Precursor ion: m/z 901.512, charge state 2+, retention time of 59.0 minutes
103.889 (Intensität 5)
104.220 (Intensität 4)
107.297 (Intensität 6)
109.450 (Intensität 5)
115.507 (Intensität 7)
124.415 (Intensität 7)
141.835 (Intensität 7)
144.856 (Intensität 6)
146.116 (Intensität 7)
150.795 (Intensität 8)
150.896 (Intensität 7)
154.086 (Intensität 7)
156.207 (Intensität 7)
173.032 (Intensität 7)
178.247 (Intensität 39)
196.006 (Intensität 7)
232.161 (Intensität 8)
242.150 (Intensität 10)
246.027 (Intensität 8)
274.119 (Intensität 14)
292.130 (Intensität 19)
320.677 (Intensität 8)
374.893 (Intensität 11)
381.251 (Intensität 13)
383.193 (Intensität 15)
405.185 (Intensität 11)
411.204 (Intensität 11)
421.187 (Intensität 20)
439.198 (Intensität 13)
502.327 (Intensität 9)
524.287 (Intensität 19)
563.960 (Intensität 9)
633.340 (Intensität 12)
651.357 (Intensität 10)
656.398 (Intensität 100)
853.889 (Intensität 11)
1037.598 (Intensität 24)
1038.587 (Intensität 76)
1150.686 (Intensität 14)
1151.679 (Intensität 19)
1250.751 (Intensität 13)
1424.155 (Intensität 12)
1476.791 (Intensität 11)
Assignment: FGSFIVLPGIN(deam)PGLLEK, 85%; alternatively something unlisted, 15%
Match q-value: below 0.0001
What each peak is: 502.327 y4, 656.398 y6, 1038.587 y10, 1151.679 y11, 1250.751 y12, 292.130 b3, 439.198 b4, 651.357 b6, 274.119 b3-H2O, 421.187 b4-H2O, 633.340 b6-H2O, 411.204 a4, 381.251 internal LPGI, 383.193 internal PGIN(deam)

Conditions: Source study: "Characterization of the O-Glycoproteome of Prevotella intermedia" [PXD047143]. Sampled organism(s): Prevotella intermedia ATCC 25611 = DSM 20706. Conditions of this sample: strain: ATCC 25611. Proteolysis: trypsin. Instrument = Orbitrap Fusion Lumos.